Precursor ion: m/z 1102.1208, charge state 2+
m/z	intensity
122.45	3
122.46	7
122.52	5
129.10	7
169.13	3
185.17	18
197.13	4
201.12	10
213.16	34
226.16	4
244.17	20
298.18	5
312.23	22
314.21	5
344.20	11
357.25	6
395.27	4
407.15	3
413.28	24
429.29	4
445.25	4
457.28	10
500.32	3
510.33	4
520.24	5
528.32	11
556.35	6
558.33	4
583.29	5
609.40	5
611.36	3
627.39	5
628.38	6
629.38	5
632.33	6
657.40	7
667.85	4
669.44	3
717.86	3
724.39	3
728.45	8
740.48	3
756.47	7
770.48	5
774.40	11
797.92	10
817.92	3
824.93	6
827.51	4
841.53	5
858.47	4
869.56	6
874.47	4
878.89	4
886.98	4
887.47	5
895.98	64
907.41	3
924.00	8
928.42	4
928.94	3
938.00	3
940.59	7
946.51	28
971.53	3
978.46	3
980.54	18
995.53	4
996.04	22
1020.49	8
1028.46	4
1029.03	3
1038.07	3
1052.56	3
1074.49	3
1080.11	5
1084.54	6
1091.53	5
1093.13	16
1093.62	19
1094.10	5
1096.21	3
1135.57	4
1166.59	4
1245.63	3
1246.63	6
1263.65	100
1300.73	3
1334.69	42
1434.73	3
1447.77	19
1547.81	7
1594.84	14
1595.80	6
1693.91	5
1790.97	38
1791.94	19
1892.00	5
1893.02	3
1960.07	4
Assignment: VIVTPVFLAPGNHTERDIPK
Match confidence: 99%
Molecular formula: C101H163N27O28
Error: +5.0 ppm
Bond coverage: 14 of 19
Stretches of unproven order: V1-I2, G11-N12, T14-E15, R16-D17, P19-K20
Interpreted peaks:
* 1263.65 = y(11)
* 895.98 = y(16)^2+
* 1334.69 = y(12)
* 1790.97 = y(16)
* 213.16 = b(2)
* 946.51 = y(17)^2+
* 413.28 = b(4)
* 312.23 = b(3)
* 996.04 = y(18)^2+
* 244.17 = y(2)
* 1447.77 = y(13)
* 980.54 = b(18)^2+
* 185.17 = a(2)
* 1594.84 = y(14)
* 528.32 = internal PVFLA
* 344.20 = internal PVF
* 201.12 = internal VT
* 457.28 = internal PVFL
* 797.92 = y(14)^2+
* 924.00 = b(17)^2+
* 940.59 = b(9)
* 129.10 = y(1)-H2O
* 756.47 = b(7)
* 628.38 = y(5)
* 357.25 = y(3)
* 632.33 = y(11)^2+
* 1246.63 = y(11)-NH3
* 887.47 = y(16)-NH3^2+
* 314.21 = internal IVT
* 609.40 = b(6)
* 1892.00 = y(17)
* 298.18 = internal VTP
* 1693.91 = y(15)
* 395.27 = b(4)-H2O
* 226.16 = y(2)-H2O
* 510.33 = b(5)
* 1166.59 = y(10)
* 445.25 = internal TPVF
* 995.53 = y(8)
* 886.98 = y(16)-H2O^2+
* 197.13 = internal PV
* 858.47 = y(7)
* 1960.07 = b(18)
* 667.85 = y(12)^2+
* 169.13 = internal PV-CO
* 1245.63 = y(11)-H2O
* 971.53 = b(18)-H2O^2+
* 724.39 = y(13)^2+
* 938.00 = y(17)-NH3^2+

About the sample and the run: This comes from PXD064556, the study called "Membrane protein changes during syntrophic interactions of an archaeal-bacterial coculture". Organisms in this study: Nitratidesulfovibrio vulgaris str. Hildenborough and Methanococcus maripaludis S2. The sample: treatment: monoculture; material: whole cells; medium: CCMA medium, anaerobic, 37 °C; time: stationary phase. enzyme=trypsin. Instrument used: Orbitrap Exploris 480. Fragmentation used: HCD.